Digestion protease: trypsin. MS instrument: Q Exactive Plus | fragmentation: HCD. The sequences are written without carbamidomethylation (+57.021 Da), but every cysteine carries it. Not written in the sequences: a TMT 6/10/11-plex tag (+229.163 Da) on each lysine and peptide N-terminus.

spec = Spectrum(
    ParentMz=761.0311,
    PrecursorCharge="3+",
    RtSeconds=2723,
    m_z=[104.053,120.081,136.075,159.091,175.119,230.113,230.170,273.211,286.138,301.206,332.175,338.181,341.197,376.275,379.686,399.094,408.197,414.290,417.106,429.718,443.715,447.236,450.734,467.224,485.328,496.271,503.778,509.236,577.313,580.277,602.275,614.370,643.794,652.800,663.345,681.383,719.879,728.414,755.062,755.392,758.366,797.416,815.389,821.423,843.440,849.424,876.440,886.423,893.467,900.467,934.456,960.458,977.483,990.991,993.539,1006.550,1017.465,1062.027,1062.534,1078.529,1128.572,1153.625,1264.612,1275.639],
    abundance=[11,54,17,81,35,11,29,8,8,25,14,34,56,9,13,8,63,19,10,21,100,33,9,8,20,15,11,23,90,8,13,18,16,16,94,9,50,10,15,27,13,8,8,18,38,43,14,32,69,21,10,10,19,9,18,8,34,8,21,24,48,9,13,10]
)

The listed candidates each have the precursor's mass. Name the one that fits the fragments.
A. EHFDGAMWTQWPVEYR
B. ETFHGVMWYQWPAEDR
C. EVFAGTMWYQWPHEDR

The answer is A. b and y ions that find a matching peak: 20 for A, 3 for B and 1 for C.

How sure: very strong
Interpreted peaks: Imm-M at 104.05, Imm-F at 120.08, Imm-Y at 136.08, Imm-W at 159.09, y1 at 175.12, internal TQ at 230.11, tag ion at 230.17, y5++ at 332.18, y2 at 338.18, b4++ at 379.69, b5++ at 408.20, b6++ at 443.72, y3 at 467.22, b2 at 496.27, b7++ at 509.24, b8++ at 602.28, b9-H2O++ at 643.79, b9++ at 652.80, y5 at 663.35, b4 at 758.37, b5 at 815.39, y6 at 849.42, b6 at 886.42, y7-NH3 at 960.46, y7 at 977.48, b7 at 1017.47, y8 at 1078.53, y9 at 1264.61